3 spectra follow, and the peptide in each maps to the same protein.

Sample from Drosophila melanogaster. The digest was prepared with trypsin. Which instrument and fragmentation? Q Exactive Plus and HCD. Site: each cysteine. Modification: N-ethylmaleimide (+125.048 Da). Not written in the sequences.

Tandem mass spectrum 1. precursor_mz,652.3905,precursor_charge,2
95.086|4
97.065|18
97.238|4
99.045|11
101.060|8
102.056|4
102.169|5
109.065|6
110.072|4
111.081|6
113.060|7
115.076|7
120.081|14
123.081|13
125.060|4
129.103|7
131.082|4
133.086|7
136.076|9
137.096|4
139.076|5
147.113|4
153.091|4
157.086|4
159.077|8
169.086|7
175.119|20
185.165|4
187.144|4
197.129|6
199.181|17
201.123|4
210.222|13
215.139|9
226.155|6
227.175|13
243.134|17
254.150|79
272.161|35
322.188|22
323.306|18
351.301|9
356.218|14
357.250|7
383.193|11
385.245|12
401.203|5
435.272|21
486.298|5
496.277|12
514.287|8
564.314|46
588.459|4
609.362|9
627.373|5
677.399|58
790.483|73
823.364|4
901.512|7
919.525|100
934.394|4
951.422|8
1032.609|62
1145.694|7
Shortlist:
* GTILELLQ(deam)LFR [probable]
Fragment ions:
- 175.119: y1
- 322.188: y2
- 435.272: y3
- 564.314: y4
- 677.399: y5
- 790.483: y6
- 919.525: y7
- 1032.609: y8
- 1145.694: y9
- 159.077: b2
- 272.161: b3
- 385.245: b4
- 514.287: b5
- 627.373: b6
- 901.512: y7-H2O
- 254.150: b3-H2O
- 496.277: b5-H2O
- 609.362: b6-H2O
- 131.082: a2
- 357.250: a4
- 187.144: int(TI-CO)
- 197.129: int(TI-H2O)
- 199.181: int(IL-CO)
- 215.139: int(TI)
- 227.175: int(IL)
- 243.134: int(LE)
- 356.218: int(ILE)
- 102.056: Imm-E
- 120.081: Imm-F

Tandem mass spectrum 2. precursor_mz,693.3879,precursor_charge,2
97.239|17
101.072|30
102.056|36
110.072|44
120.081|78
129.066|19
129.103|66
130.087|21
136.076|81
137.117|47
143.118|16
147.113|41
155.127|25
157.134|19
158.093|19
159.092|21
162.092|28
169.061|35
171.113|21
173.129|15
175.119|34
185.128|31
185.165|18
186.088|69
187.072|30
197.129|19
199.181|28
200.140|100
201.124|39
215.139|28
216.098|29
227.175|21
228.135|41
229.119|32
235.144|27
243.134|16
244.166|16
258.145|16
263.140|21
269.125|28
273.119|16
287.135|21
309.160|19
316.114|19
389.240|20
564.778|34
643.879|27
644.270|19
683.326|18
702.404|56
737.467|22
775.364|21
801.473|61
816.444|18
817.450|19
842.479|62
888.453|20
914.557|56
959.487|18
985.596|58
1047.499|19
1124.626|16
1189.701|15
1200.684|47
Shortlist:
* GQSQALVAEIIQ(deam)K [confident]
Fragment ions:
- 147.113: y1
- 389.240: y3
- 702.404: y6
- 801.473: y7
- 914.557: y8
- 985.596: y9
- 1200.684: y11
- 186.088: b2
- 273.119: b3
- 129.103: y1-H2O
- 130.087: y1-NH3
- 258.145: y2-H2O
- 169.061: b2-NH3
- 158.093: a2
- 269.125: int(SQA-H2O)
- 287.135: int(SQA)
- 101.072: Imm-Q
- 102.056: Imm-E

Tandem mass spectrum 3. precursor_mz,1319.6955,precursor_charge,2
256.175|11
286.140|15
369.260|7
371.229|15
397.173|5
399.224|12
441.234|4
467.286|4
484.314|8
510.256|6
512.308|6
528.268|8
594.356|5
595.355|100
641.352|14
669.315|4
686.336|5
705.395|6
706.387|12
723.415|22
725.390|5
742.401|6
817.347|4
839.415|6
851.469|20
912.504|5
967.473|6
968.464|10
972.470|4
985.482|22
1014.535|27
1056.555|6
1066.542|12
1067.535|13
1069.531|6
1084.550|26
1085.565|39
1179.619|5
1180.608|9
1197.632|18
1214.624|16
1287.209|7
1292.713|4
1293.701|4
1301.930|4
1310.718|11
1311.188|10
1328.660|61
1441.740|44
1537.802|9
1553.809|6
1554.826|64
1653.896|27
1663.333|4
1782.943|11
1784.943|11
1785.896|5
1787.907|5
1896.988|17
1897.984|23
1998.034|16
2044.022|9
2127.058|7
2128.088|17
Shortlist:
* LGDILETNEVLLNEAYQQPELTK(+8) [confident]
Fragment ions:
- 256.175: y2
- 369.260: y3
- 595.355: y5
- 723.415: y6
- 851.469: y7
- 1014.535: y8
- 1085.565: y9
- 1214.624: y10
- 1328.660: y11
- 1441.740: y12
- 1554.826: y13
- 1653.896: y14
- 1782.943: y15
- 1896.988: y16
- 1998.034: y17
- 2127.058: y18
- 286.140: b3
- 399.224: b4
- 512.308: b5
- 641.352: b6
- 742.401: b7
- 985.482: b9
- 1084.550: b10
- 1197.632: b11
- 1310.718: b12
- 1553.809: b14
- 1787.907: b16
- 2044.022: b18
- 705.395: y6-H2O
- 706.387: y6-NH3
- 1537.802: y13-NH3
- 839.415: b8-NH3
- 967.473: b9-H2O
- 968.464: b9-NH3
- 1066.542: b10-H2O
- 1067.535: b10-NH3
- 1179.619: b11-H2O
- 1180.608: b11-NH3
- 1292.713: b12-H2O
- 1293.701: b12-NH3
- 371.229: a4
- 484.314: a5
- 1056.555: a10
- 1311.188: precursor-NH3++
- 441.234: int(PELT)
- 1897.984: y16 iso1

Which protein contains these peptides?
Prolyl 3-hydroxylase sudestada1 (sud1, Q9I7H9).

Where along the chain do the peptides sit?
LGDILETNEVLLNEAYQQPELTK (41-63), GQSQALVAEIIQK (103-115), GTILELLQLFR (380-390).

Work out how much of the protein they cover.
The protein has 536 residues and they cover 47 of them (9%).